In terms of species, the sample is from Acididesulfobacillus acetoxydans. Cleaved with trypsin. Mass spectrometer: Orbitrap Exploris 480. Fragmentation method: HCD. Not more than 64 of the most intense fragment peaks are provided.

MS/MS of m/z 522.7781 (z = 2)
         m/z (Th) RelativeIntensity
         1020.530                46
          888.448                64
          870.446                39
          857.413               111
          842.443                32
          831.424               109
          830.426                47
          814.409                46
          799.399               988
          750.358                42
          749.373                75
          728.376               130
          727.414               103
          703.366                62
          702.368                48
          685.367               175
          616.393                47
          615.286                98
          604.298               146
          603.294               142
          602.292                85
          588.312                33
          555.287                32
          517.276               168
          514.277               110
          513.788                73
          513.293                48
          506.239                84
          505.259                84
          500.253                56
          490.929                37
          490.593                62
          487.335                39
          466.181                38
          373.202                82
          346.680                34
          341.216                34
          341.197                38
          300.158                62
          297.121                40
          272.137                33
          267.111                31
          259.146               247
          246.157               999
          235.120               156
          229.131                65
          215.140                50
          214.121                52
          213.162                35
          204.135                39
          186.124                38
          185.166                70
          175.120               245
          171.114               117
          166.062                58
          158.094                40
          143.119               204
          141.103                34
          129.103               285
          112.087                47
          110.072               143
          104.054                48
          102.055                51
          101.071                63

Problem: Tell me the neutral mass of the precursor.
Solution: Result 1043.542 Da; calc: (m/z − 1.00728) × 2.

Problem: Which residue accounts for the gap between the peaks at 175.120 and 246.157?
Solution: Spacing 71.037 -> alanine (A), residue mass 71.037.

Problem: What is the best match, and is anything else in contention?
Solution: GLEIDRDAR - confident, 98%

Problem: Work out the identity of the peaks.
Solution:
y2 246.157
b7 799.399
y4++ 259.146
y1 175.120
a2 143.119
y6-NH3 728.376
b2 171.114
y7-NH3 857.413
y5-NH3 615.286
y6++ 373.202
y2-NH3 229.131
b3 300.158
imm. E 102.055
imm. R-NH3 112.087
y1-NH3 158.094
b8 870.446
internal DR 272.137
a8 842.443

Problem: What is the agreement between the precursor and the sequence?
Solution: The mass error is +5.4 ppm, as the calculated m/z is 522.7753.

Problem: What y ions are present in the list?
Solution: y1, y2, y4 and y6.

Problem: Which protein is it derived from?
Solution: Stage 0 sporulation protein A homolog (DEACI_0904, A0A8S0WEL8), residues 140 to 148.

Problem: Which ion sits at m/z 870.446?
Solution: m/z 870.446, ion b8, the first 8 residues (GLEIDRDA), charge 1+.